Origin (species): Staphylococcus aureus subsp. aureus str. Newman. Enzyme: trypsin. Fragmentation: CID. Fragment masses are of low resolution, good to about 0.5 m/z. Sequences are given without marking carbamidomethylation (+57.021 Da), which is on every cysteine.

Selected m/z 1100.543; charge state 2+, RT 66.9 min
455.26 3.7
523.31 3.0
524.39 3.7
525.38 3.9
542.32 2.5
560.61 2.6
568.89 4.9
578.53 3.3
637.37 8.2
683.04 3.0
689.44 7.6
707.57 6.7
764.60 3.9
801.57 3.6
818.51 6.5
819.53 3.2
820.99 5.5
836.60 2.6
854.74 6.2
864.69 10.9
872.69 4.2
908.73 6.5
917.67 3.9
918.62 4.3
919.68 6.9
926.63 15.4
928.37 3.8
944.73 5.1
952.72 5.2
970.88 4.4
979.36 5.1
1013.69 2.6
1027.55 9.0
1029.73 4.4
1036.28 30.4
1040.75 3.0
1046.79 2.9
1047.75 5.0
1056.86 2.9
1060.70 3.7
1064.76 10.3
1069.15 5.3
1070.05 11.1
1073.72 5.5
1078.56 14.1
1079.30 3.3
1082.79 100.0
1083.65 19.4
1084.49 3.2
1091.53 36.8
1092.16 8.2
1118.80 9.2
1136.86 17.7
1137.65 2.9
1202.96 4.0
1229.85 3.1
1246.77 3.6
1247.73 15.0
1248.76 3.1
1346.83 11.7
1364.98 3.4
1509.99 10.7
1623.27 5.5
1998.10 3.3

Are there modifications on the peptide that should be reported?
Yes - a heavy SILAC label on R17 and a heavy SILAC label on R18.

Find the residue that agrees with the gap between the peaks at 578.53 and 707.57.
The interval measures 129.04 and matches glutamate (E), residue mass 129.04.

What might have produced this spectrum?
ENTQSLYVEAQTEEQVR(+10.01)R(+10.01)
Confidence in the match: 99%

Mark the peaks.
1091.53 [p-18^2+], 1036.28 [y17^2+], 1136.86 [y9], 1247.73 [y10-18], 1346.83 [b12-18 or y11-18], 864.69 [y14^2+], 1509.99 [y12-18], 1064.76 [b9], 1118.80 [y9-18 or b10-17], 707.57 [y5], 979.36 [y16^2+], 918.62 [b8-17], 917.67 [b8-18], 764.60 [y12^2+], 455.26 [b4-18], 1246.77 [b11-17], 578.53 [y4], 1998.10 [b17-18], 1046.79 [b9-18], 542.32 [b5-18]

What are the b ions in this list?
b9.